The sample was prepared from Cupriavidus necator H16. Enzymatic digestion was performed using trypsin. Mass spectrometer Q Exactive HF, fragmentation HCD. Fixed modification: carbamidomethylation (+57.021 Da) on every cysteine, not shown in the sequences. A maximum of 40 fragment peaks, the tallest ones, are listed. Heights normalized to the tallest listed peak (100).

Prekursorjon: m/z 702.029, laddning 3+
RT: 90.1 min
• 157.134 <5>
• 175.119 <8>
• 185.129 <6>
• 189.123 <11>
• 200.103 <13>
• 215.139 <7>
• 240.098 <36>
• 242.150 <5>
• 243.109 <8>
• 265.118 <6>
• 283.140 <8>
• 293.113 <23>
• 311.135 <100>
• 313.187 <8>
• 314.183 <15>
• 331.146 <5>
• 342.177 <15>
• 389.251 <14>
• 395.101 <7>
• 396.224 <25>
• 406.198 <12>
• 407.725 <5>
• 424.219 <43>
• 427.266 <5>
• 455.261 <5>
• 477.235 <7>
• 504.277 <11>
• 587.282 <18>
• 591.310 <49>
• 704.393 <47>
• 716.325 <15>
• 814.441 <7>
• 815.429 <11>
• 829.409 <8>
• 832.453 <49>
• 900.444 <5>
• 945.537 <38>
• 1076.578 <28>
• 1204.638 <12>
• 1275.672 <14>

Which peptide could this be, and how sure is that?
[Gln->pyro-Glu]-QQALYEIAQMLQLSDTLR
Certainty: near certain

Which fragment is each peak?
  157.134 AL-CO internal
  175.119 y(1)
  185.129 AL internal
  200.103 QA internal
  215.139 TL internal
  240.098 b(2)
  242.150 LQ internal
  265.118 YE-CO internal
  283.140 a(3)
  293.113 YE internal
  311.135 b(3)
  313.187 QAL internal
  331.146 AQM internal
  389.251 y(3)
  396.224 a(4)
  406.198 LYE internal
  407.725 y(7)-H2O 2+
  424.219 b(4)
  477.235 ALYE internal
  504.277 y(4)
  587.282 b(5)
  591.310 y(5)
  704.393 y(6)
  716.325 b(6)
  814.441 y(7)-H2O
  815.429 y(7)-NH3
  829.409 b(7)
  832.453 y(7)
  900.444 b(8)
  945.537 y(8)
  1076.578 y(9)
  1204.638 y(10)
  1275.672 y(11)

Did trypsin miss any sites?
No missed sites.

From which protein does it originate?
Ribonuclease 3 (rnc, Q0K8N3), residues 75 to 92.

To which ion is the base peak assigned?
You are looking at b(3) at m/z 311.135, which corresponds to the first 3 residues (QQA), charge 1+.

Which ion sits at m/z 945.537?
The peak at m/z 945.537 is assigned to y(8), which represents the last 8 residues (LQLSDTLR), charge 1+.